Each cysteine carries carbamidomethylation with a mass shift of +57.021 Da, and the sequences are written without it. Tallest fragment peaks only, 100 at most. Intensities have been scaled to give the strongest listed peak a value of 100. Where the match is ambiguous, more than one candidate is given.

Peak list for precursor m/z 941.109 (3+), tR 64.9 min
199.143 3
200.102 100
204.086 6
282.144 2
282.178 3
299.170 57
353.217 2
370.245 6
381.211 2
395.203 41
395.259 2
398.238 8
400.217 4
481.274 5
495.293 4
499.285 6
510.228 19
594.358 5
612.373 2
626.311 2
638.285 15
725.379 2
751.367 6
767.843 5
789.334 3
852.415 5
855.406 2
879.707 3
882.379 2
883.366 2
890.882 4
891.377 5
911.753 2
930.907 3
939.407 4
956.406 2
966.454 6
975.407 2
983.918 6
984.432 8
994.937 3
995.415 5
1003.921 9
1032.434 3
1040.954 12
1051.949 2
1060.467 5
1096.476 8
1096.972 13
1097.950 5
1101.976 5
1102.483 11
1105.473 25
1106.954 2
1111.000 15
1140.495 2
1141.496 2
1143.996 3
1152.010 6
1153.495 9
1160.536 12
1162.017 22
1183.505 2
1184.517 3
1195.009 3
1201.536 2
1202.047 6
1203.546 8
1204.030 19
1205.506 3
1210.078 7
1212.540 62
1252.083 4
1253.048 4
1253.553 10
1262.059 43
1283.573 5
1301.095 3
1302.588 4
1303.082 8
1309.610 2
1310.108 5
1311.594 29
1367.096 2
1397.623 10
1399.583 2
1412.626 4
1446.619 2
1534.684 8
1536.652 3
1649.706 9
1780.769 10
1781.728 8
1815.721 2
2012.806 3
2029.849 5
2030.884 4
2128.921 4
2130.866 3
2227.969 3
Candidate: AQVVTIENSVMDH(+15.99)NNNTIQNGYRST, low / AQVVTIENSVM(+15.99)DHNNNTIQNGYRST, very low
Peak labels under the best match: 199.14 is int(VV); 200.10 is b2; 282.14 is b3-NH3; 299.17 is b3; 370.25 is a4; 381.21 is b4-NH3; 398.24 is b4; 481.27 is b5-H2O; 499.29 is b5; 594.36 is b6-H2O; 612.37 is b6; 767.84 is y13++; 890.88 is y15++; 891.38 is y15++ isotope; 1032.43 is y18-NH3++; 1040.95 is y18++; 1096.48 is y19-H2O++; 1096.97 is y19-H2O++ isotope; 1105.47 is y19++; 1153.50 is y20-NH3++; 1162.02 is y20++; 1203.55 is y21-H2O++; 1204.03 is y21-NH3++; 1212.54 is y21++; 1253.55 is y22-NH3++; 1534.68 is y13; 1649.71 is y14; 1780.77 is y15

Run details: Study of how the source of dietary protein changes gut microbiota composition and function in mice, using metaproteomics of fecal samples. Conventional and germ-free C57BL/6J mice were fed a series of defined diets (soy, casein, brown rice, yeast, pea, egg white protein at 20% or 40%) for one week each, with feces collected at the end of each week. Recorded for this sample: strain: C57BL/6J; material: feces; treatment: 20% casein protein diet. The sample was digested using trypsin. Fragmentation: HCD; instrument: Q Exactive HF.